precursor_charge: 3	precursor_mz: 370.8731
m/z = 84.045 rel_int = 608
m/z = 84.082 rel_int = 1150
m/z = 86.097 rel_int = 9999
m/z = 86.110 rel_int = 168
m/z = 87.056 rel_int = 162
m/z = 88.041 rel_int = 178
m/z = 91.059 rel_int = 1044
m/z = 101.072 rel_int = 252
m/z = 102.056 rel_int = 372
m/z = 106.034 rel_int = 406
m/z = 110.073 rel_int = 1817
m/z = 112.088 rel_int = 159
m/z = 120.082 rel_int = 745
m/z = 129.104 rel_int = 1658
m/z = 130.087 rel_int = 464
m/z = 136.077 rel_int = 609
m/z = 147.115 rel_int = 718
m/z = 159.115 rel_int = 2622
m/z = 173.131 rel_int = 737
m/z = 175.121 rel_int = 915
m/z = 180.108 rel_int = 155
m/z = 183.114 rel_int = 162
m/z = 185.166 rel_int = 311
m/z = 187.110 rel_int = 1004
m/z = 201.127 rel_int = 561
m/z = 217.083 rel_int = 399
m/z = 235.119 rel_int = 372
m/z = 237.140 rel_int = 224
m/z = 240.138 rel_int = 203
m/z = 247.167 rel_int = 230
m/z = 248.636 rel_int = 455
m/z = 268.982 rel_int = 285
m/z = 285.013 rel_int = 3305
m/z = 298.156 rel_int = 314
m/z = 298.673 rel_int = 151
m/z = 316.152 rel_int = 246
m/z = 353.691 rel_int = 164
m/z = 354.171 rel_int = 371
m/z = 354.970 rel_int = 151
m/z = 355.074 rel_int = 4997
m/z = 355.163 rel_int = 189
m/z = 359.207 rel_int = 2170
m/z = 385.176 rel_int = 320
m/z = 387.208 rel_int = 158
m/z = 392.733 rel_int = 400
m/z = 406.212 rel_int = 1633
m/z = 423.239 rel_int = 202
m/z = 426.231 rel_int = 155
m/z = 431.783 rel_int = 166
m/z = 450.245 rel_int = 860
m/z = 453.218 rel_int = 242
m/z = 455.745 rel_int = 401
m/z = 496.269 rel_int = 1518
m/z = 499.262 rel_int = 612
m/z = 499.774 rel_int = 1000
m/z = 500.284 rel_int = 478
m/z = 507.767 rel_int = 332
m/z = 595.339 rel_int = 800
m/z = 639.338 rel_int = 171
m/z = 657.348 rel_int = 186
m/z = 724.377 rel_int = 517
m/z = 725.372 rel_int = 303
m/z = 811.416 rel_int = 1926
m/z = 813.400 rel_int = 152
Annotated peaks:
84.05	E-H2O immonium
86.10	L/I immonium
102.06	E immonium
110.07	H immonium
112.09	R-NH3 immonium
159.12	int(SV-CO)
173.13	a2
175.12	y1
180.11	y3^2
183.11	b2-H2O
187.11	int(SV)
201.13	b2
217.08	int(SE)
248.64	y4^2
316.15	int(VSE)
353.69	y6-H2O^2
359.21	y3
406.21	y7^2
455.75	y8^2
496.27	y4
499.26	y9^2
595.34	y5
724.38	y6
811.42	y7
Top hit: ISVSEVHPSR 99%
Molecular formula: C47H79N15O16
Monoisotopic mass: 1109.5829 Da
Error: +13.1 ppm

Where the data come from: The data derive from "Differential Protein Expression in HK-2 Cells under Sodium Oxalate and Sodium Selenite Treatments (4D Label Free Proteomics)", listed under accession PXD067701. Sample species: Homo sapiens. Recorded for this sample: strain: HK-2; material: cells; treatment: sodium oxalate. Digestion: trypsin. Acquired on Q Exactive with HCD.